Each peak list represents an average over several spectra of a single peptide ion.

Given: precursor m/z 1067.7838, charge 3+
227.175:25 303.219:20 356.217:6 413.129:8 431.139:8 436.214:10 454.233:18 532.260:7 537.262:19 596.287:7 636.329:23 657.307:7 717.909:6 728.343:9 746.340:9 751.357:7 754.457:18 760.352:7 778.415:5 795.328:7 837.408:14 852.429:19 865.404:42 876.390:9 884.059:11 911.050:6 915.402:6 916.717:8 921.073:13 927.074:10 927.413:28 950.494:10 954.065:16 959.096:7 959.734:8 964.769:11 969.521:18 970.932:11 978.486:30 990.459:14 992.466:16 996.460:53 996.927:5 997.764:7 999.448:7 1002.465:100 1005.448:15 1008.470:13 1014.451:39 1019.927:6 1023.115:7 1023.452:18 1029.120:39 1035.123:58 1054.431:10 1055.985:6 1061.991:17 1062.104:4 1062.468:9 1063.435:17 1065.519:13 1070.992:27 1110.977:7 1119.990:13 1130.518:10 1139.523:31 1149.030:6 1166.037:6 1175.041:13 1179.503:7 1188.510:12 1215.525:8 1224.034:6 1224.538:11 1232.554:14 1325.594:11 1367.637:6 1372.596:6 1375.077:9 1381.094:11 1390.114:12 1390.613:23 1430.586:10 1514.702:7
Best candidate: LLEGEDAHLSSSQFSSGS[Phospho]QS[Phospho]SRDVTSSSR
Estimated probability: 20%
Runners-up: LLEGEDAHLSSSQFSSGS[Phospho]QSS[Phospho]RDVTSSSR (15%); LLEGEDAHLSSSQFSS[Phospho]GSQS[Phospho]SRDVTSSSR (15%); LLEGEDAHLSSSQFSS[Phospho]GSQSS[Phospho]RDVTSSSR (15%)
Marked peaks, taking the likeliest candidate: y4 436.214 | y5 537.262 | y6 636.329 | y7 751.357 | y8 2+ 454.233 | b2 227.175 | b3 356.217 | b6 657.307 | b7 728.343 | b8 865.404 | b9 978.486 | b10 1065.519 | b13 1367.637 | b14 1514.702 | y10-H3PO4 2+ 532.260 | y11-H3PO4 2+ 596.287 | y15-H3PO4 2+ 795.328 | y19-H3PO4 2+ 1019.927 | y20-H3PO4 2+ 1063.435 | y21-H3PO4 2+ 1119.990 | y22-H3PO4 2+ 1188.510 | y23-H3PO4 2+ 1224.034 | a8 837.408 | a9 950.494 | precursor-H3PO4 3+ 1035.123 | precursor-NH3 3+ 1062.104 | int EGED 431.139 | y23-H3PO4 2+ iso1 1224.538

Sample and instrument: Taxon: Escherichia coli. Fragmentation was done with HCD.